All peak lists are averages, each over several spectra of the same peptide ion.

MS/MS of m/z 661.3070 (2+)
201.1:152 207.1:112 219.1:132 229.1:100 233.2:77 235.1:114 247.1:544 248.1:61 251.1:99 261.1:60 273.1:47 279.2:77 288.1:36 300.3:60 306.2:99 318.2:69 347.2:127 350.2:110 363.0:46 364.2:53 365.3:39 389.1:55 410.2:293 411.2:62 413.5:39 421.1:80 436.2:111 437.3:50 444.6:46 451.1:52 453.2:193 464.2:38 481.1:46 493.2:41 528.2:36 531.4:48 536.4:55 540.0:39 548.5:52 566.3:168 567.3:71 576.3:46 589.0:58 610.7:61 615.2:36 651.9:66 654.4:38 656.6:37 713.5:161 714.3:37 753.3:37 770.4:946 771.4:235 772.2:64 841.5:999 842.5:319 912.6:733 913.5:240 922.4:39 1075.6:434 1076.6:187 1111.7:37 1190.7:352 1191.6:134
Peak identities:
m/z 306.2: y2+ +MR
m/z 566.3: y4+ +IF
m/z 713.5: y5+ +F
m/z 770.4: y6+ +G
m/z 841.5: y7+ +A
m/z 421.1: y7++
m/z 912.6: y8+ +A
m/z 1075.6: y9+ +Y
m/z 1190.7: y10+ +D
m/z 247.1: b2+ +MD
m/z 410.2: b3+ +Y
m/z 436.2: y3-NH3+
m/z 229.1: b2-H2O+
m/z 464.2: b4-NH3+
m/z 219.1: a2+
m/z 453.2: y3+ or a4+
m/z 411.2: b3+ M+1
m/z 567.3: y4+ M+1
m/z 714.3: y5+ M+1
m/z 771.4: y6+ M+1
m/z 842.5: y7+ M+1
m/z 913.5: y8+ M+1
m/z 1076.6: y9+ M+1
m/z 1191.6: y10+ M+1
What it could be: {"MDYAAGFIFMR": 0.99}
Molecular formula: C61H88N14O15S2
Explained intensity: 73%
Bond coverage: 8 of 10
Taxon: Escherichia coli

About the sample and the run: Taxon: Escherichia coli. Note that fragmentation was by HCD. Low-resolution MS/MS; allow 0.5 m/z on fragment masses.